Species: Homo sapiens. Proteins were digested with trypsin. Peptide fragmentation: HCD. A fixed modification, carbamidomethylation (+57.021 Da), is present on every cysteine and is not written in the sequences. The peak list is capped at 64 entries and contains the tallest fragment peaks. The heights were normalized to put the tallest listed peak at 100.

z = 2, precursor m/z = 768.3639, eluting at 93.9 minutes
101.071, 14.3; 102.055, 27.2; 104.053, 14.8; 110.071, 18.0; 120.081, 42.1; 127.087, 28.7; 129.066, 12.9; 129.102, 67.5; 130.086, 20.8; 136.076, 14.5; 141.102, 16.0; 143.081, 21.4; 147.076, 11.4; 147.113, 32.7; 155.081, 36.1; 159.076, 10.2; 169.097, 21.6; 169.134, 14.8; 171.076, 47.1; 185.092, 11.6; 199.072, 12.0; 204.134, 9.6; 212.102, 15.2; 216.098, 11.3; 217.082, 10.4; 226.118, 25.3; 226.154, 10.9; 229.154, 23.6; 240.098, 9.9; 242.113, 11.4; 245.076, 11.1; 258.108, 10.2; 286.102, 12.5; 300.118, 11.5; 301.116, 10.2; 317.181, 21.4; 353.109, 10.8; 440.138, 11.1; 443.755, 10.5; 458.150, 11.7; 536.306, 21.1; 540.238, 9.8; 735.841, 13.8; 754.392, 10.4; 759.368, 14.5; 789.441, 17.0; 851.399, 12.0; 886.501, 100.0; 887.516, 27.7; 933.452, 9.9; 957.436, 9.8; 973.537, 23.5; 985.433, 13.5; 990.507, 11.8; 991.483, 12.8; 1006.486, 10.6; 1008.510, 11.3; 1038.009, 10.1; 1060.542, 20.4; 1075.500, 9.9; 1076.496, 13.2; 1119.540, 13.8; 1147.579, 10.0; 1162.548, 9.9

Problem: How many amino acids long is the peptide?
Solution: 15 residues.

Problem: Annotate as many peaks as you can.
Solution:
* 886.50 = y8
* 129.10 = y1-18
* 120.08 = imm F
* 147.11 = y1
* 102.06 = a1
* 973.54 = y9
* 536.31 = y4
* 130.09 = y1-17
* 789.44 = y7
* 458.15 = b5-18
* 245.08 = b2
* 443.76 = y8^2+
* 217.08 = a2

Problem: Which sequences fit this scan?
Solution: EDSGSSSPPGVFLEK
Confidence: almost certain, 99%